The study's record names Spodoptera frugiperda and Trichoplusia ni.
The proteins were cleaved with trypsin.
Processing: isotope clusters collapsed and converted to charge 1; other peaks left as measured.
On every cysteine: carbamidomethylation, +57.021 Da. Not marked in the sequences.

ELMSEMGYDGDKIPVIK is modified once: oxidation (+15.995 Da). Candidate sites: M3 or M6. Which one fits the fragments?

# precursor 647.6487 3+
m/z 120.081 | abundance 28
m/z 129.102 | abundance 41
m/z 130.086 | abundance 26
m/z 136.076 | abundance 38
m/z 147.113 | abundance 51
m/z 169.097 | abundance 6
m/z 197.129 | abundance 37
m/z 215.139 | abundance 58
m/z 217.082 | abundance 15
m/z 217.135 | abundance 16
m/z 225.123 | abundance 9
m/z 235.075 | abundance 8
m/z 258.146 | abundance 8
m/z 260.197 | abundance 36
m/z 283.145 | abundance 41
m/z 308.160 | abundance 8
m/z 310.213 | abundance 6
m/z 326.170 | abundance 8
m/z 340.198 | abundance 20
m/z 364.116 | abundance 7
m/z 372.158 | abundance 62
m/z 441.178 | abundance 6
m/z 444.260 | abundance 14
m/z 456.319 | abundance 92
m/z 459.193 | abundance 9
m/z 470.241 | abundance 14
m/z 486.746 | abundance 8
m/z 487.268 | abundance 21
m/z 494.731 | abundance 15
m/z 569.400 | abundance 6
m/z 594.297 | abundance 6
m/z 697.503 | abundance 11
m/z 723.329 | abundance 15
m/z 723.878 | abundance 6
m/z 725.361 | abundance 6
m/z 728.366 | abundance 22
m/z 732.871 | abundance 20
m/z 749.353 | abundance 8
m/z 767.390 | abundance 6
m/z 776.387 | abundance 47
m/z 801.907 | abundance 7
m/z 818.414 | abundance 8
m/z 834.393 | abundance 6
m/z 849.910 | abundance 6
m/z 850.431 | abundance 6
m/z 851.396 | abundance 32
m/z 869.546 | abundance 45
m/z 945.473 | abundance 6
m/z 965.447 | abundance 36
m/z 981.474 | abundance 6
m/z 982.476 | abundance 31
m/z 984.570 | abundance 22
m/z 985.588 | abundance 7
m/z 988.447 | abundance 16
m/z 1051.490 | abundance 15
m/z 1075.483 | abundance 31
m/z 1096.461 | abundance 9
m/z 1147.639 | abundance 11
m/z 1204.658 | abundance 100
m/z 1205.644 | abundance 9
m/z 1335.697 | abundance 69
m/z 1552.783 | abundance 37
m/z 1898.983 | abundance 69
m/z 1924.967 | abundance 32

y13^2+ at 732.871, y14^2+ at 776.387 and y12 at 1335.697 will fit M3 but will not fit M6. Site assignment: M3 (ELM[Oxidation]SEMGYDGDKIPVIK).

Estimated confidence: 99%
Matched peaks: 129.102 y1-H2O, 130.086 y1-NH3, 136.076 immonium Y, 147.113 y1, 197.129 int. PV, 215.139 a2, 217.082 int. SE, 225.123 b2-H2O, 235.075 int. M[Oxidation]S, 260.197 y2, 310.213 int. IPV, 326.170 b3-CH4SO, 364.116 int. M[Oxidation]SE, 372.158 b3-H2O, 456.319 y4, 459.193 b4-H2O, 569.400 y5, 697.503 y6, 723.878 y13-H2O^2+, 732.871 y13^2+, 767.390 y14-H2O^2+, 776.387 y14^2+, 849.910 y15^2+, 869.546 y8, 984.570 y9, 1147.639 y10, 1204.658 y11, 1335.697 y12